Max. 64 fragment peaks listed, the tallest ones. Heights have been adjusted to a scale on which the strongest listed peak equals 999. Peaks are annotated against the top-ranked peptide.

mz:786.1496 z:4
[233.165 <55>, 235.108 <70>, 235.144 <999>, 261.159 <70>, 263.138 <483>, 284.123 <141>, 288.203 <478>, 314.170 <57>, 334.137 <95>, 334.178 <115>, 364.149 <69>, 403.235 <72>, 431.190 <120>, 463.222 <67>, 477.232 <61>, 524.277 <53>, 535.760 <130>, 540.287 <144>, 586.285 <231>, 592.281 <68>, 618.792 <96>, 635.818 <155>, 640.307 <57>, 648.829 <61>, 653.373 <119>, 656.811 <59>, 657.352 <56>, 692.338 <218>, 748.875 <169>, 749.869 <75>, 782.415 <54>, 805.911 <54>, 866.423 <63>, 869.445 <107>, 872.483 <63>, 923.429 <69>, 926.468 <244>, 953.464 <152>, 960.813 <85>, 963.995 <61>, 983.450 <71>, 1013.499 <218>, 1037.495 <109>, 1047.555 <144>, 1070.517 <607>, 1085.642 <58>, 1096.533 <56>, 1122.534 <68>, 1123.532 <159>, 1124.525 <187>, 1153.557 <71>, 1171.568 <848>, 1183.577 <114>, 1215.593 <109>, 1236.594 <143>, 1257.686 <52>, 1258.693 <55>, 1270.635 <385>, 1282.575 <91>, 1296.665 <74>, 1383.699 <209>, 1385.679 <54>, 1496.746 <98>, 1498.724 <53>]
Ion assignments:
| m/z | ion |
|---|---|
| 235.14 | a(2) |
| 1171.57 | y(11) |
| 1070.52 | y(10) |
| 263.14 | b(2) |
| 288.20 | y(2) |
| 1270.64 | y(12) |
| 926.47 | y(8) |
| 586.29 | y(11)^2 |
| 1013.50 | y(9) |
| 1383.70 | y(13) |
| 635.82 | y(12)^2 |
| 540.29 | y(4) |
| 1236.59 | b(24)-NH3^2 |
| 284.12 | int PGE |
| 535.76 | y(10)^2 |
| 431.19 | int PGEF |
| 653.37 | y(5) |
| 334.18 | b(3) |
| 1183.58 | y(22)^2 |
| 1215.59 | b(11) |
| 869.45 | y(7) |
| 334.14 | int GEF |
| 749.87 | b(14)^2 |
| 403.24 | y(3) |
| 1153.56 | y(11)-H2O |
| 261.16 | int FL |
| 235.11 | int YA |
| 364.15 | int YAE |
| 463.22 | b(4) |
| 964.00 | y(18)^2 |
| 477.23 | int YAEL |
| 314.17 | int AEL |
| 233.17 | int FL-CO |
| 782.42 | y(6) |
| 1498.72 | b(14) |
Call: VYAELTVSHQSPGEFLLVTGSGSELHDLR, 0.99
Mods: none
Elemental formula: C139H217N37O46
Precursor error: -2.7 ppm
Explained intensity: 73%
Taxon: Bos taurus
Observed mass: 3140.569 Da
Stretches of unproven order: V1-Y2, L5-V7, S8-S11, P12-E14, F15-L16, L28-R29

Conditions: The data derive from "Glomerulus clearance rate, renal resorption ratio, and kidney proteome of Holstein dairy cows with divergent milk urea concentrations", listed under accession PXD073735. Organism of origin: Bos taurus. Digestion enzyme: trypsin. For these measurements the instrument was Q Exactive HF.